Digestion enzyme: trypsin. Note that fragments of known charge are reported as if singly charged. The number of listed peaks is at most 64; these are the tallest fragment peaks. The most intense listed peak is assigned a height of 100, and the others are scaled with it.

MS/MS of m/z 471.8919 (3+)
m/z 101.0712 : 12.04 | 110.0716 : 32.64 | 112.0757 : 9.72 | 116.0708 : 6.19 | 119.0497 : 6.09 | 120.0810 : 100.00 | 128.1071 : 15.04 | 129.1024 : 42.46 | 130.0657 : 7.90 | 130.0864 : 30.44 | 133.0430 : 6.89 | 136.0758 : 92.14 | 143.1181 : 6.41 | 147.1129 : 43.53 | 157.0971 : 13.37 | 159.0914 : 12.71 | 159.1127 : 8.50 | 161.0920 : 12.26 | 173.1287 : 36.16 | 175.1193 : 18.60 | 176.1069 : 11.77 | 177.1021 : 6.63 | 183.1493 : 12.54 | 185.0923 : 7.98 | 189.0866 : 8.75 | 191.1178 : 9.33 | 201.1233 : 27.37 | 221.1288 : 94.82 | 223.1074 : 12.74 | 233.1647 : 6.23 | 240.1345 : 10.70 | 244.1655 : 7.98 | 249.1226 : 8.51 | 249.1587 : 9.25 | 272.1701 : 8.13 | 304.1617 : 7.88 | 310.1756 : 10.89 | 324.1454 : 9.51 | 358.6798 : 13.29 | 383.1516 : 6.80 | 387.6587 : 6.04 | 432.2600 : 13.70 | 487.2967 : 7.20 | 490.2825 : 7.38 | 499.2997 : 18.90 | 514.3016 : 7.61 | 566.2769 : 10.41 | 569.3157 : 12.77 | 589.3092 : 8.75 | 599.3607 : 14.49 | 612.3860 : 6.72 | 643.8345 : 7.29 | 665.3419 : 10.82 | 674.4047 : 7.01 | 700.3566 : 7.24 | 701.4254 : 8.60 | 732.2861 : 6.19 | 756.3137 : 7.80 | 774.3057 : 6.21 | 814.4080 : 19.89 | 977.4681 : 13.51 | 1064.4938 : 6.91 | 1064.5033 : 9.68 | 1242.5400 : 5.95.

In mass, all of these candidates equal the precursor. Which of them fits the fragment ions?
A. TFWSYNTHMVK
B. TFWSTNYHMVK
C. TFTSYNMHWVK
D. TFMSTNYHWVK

Candidate C.

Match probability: 99%
Ions assigned:
m/z 110.0716: imm H
m/z 120.0810: imm F
m/z 129.1024: y1-H2O+
m/z 130.0864: y1-NH3+
m/z 136.0758: imm Y
m/z 147.1129: y1+
m/z 159.0914: imm W
m/z 161.0920: int. TS-CO
m/z 189.0866: int. TS
m/z 221.1288: a2+
m/z 249.1226: b2+
m/z 324.1454: int. HW
m/z 383.1516: int. NMH
m/z 432.2600: y3+
m/z 569.3157: y4+
m/z 700.3566: y5+
m/z 814.4080: y6+
m/z 977.4681: y7+
m/z 1064.4938: y8+